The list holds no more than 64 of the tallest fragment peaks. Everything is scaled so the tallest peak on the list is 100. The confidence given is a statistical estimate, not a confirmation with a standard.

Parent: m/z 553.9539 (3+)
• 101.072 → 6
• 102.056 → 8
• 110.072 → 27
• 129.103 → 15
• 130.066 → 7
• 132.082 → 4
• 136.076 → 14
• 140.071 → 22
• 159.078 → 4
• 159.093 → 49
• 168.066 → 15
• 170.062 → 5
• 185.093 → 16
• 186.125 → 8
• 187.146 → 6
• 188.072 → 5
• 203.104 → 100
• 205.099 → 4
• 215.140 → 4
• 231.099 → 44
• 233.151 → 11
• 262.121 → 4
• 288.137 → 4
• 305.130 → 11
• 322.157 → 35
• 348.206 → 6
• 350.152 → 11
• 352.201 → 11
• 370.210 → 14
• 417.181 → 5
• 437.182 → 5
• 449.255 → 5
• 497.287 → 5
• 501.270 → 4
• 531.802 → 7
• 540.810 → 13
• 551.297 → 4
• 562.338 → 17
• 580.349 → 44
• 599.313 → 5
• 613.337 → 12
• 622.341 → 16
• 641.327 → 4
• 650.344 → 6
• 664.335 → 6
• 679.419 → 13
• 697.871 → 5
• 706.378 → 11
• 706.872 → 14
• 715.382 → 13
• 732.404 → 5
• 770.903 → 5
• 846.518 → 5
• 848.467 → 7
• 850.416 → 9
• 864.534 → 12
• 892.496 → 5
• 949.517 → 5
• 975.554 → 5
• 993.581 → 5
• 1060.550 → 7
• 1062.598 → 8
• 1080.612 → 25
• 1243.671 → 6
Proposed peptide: TEWYSEGKVPLHTL, 99%
Modified residues: none; Calculated mass: 1658.8304 Da; Share of listed intensity explained: 73%; Bond coverage: 9 of 13; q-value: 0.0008; Precursor neutral mass: 1658.840 Da; Specificity: one end was not made by the enzyme; Residues the ladder does not order: T1-E2, G7-K8, P10-L11, T13-L14
Identified fragments:
• 101.072 → 6 "none"
• 102.056 → 8 "imm E"
• 110.072 → 27 "imm H"
• 129.103 → 15 "none"
• 130.066 → 7 "none"
• 132.082 → 4 "none"
• 136.076 → 14 "imm Y"
• 140.071 → 22 "none"
• 159.078 → 4 "none"
• 159.093 → 49 "imm W"
• 168.066 → 15 "none"
• 170.062 → 5 "none"
• 185.093 → 16 "none"
• 186.125 → 8 "internal GK"
• 187.146 → 6 "none"
• 188.072 → 5 "none"
• 203.104 → 100 "a2+"
• 205.099 → 4 "none"
• 215.140 → 4 "y2-H2O+"
• 231.099 → 44 "b2+"
• 233.151 → 11 "y2+"
• 262.121 → 4 "none"
• 288.137 → 4 "none"
• 305.130 → 11 "none"
• 322.157 → 35 "internal WY-CO"
• 348.206 → 6 "internal PLH"
• 350.152 → 11 "internal WY"
• 352.201 → 11 "y3-H2O+"
• 370.210 → 14 "y3+"
• 417.181 → 5 "b3+"
• 437.182 → 5 "internal WYS"
• 449.255 → 5 "internal PLHT"
• 497.287 → 5 "none"
• 501.270 → 4 "none"
• 531.802 → 7 "y10-H2O++"
• 540.810 → 13 "y10++"
• 551.297 → 4 "none"
• 562.338 → 17 "y5-H2O+"
• 580.349 → 44 "y5+"
• 599.313 → 5 "none"
• 613.337 → 12 "y11-H2O++"
• 622.341 → 16 "y11++"
• 641.327 → 4 "none"
• 650.344 → 6 "none"
• 664.335 → 6 "none"
• 679.419 → 13 "y6+"
• 697.871 → 5 "none"
• 706.378 → 11 "y12-H2O++"
• 706.872 → 14 "y12-NH3++"
• 715.382 → 13 "y12++"
• 732.404 → 5 "none"
• 770.903 → 5 "y13-H2O++"
• 846.518 → 5 "y8-H2O+"
• 848.467 → 7 "none"
• 850.416 → 9 "none"
• 864.534 → 12 "y8+"
• 892.496 → 5 "none"
• 949.517 → 5 "none"
• 975.554 → 5 "none"
• 993.581 → 5 "y9+"
• 1060.550 → 7 "none"
• 1062.598 → 8 "y10-H2O+"
• 1080.612 → 25 "y10+"
• 1243.671 → 6 "y11+"

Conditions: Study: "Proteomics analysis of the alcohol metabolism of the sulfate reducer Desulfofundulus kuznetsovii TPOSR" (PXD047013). Material from Desulfofundulus sp. TPOSR was analysed. Experimental condition: strain: TPOSR (DSM 110707); genome: GCF_011393055.1; material: cells; treatment: methanol (20 mM) as electron donor; time: mid-exponential phase. Enzymatic digestion was performed using trypsin. Spectra were recorded on Orbitrap Exploris 480 using HCD fragmentation.